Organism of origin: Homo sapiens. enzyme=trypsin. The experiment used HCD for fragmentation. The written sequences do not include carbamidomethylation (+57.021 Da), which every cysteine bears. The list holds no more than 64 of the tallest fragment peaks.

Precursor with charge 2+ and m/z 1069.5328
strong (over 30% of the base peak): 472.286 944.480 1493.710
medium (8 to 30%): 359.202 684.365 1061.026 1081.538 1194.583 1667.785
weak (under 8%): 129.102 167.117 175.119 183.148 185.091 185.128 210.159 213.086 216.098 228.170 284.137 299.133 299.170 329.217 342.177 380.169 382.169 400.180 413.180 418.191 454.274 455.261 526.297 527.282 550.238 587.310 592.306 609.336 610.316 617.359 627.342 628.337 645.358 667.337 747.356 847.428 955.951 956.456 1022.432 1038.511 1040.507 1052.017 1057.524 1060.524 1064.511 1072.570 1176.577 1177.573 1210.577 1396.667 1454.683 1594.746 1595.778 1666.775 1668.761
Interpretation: KVTNTTPWEHPYPDLPSR (very strong)
Calculated mass: 2137.0593 Da
Observed mass: 2137.051 Da
Labelled peaks: {"y1+": 175.119, "y3+": 359.202, "y4+": 472.286, "y5+": 587.310, "y6+": 684.365, "y7+": 847.428, "y8+": 944.480, "y9+": 1081.538, "y10+": 1210.577, "y11+": 1396.667, "y12+": 1493.710, "y12++": 747.356, "y13+": 1594.746, "y16++": 955.951, "b2+": 228.170, "b3+": 329.217, "b6+": 645.358, "b9+": 1057.524, "b10+": 1194.583, "b12+": 1454.683, "b14+": 1666.775, "y3-NH3+": 342.177, "y4-H2O+": 454.274, "y4-NH3+": 455.261, "y6-NH3+": 667.337, "y9-NH3+": 1064.511, "b2-H2O+": 210.159, "b5-H2O+": 526.297, "b5-NH3+": 527.282, "b6-H2O+": 627.342, "b9-NH3+": 1040.507, "b10-H2O+": 1176.577, "b10-NH3+": 1177.573, "a6+": 617.359, "p-H2O++": 1060.524, "p-NH3++": 1061.026, "PS internal": 185.091, "PD internal": 213.086, "TN internal": 216.098, "PW internal": 284.137, "PWE internal": 413.180, "TNTT internal": 418.191, "PWEH internal": 550.238, "y16++ isotope": 956.456, "b14+ isotope": 1667.785}